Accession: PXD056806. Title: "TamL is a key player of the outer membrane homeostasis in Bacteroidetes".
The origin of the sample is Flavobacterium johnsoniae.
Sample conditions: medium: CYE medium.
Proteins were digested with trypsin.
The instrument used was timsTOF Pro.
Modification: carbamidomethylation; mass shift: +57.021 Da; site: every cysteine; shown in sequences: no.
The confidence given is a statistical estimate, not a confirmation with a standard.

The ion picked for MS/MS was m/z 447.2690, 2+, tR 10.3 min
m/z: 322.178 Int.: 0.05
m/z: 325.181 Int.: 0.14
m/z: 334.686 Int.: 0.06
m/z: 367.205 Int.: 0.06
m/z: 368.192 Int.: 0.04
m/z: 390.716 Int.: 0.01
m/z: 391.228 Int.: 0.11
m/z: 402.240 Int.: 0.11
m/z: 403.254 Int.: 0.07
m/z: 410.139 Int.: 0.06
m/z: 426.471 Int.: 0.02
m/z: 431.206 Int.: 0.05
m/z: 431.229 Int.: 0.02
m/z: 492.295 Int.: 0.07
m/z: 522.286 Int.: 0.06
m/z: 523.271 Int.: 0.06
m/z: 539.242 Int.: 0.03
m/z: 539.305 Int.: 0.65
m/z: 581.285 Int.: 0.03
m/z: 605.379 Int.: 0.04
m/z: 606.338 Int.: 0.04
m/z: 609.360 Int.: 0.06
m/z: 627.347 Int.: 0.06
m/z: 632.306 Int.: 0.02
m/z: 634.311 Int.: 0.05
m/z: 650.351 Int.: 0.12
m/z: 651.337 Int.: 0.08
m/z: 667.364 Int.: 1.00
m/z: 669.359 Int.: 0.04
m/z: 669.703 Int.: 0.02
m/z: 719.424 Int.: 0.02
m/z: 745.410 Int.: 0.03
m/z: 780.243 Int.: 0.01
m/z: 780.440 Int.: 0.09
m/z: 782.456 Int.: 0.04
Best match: IIQHLNR
P(correct): 80%
Also possible: IIQHINR, probability 15%
Observed mass: 892.523 Da
Fragment assignments (first sequence):
- y3, 402.240
- y4, 539.305
- y5, 667.364
- y6, 780.440
- b4, 492.295
- b5, 605.379
- b6, 719.424
- y4-NH3, 522.286